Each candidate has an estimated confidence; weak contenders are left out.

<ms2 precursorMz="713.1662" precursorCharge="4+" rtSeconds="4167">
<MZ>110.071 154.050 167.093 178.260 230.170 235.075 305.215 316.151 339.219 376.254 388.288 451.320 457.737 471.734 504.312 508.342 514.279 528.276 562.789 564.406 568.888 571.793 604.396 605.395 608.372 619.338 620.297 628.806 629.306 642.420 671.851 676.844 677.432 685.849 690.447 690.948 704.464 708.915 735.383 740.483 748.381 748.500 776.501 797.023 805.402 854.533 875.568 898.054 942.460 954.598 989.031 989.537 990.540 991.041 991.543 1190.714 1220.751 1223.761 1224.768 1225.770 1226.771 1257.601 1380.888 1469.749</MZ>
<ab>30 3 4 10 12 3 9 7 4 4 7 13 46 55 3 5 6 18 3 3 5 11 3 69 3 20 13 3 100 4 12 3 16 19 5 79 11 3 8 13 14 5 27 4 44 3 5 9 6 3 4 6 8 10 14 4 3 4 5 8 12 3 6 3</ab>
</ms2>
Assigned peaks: 451.320 is y1, 508.342 is y2, 605.395 is y3, 704.464 is y4, 568.888 is y5++, 642.420 is y6++, 1380.888 is y7, 690.948 is y7++, 740.483 is y8++, 797.023 is y9++, 854.533 is y10++, 898.054 is y11++, 954.598 is y12++, 376.254 is b1, 504.312 is b2, 619.338 is b3, 748.381 is b4, 805.402 is b5, 942.460 is b6, 471.734 is b6++, 528.276 is b7++, 571.793 is b8++, 1257.601 is b9, 629.306 is b9++, 685.849 is b10++, 1469.749 is b11, 735.383 is b11++, 562.789 is b8-H2O++, 620.297 is b9-H2O++, 676.844 is b10-H2O++, 708.915 is precursor-NH3++++, 316.151 is LSD internal, 677.432 is PFK(tmtpro) internal, 776.501 is VPFK(tmtpro) internal, 110.071 is Imm-H, 305.215 is whole tag
What it could be:
1. (tmtpro)-AQDEGHLSDIVPFK(tmtpro)VPGK(tmtpro)	99%
PTMs: a TMTpro tag on the N-terminus, a TMTpro tag on K14 and a TMTpro tag on K18 | Elemental formula: C111[13C]21H212N26[15N]6O36 | Precursor mass error: +3.1 ppm | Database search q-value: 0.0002 | Protein: Trifunctional enzyme subunit beta, mitochondrial (Hadhb, Q99JY0) | Order taken from the database: none

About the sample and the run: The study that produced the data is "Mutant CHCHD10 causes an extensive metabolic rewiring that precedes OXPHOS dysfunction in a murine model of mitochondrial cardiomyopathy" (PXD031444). The sample material stems from Mus musculus. The sample: material: heart. Digestion: trypsin. Instrument: Orbitrap Fusion Lumos, HCD.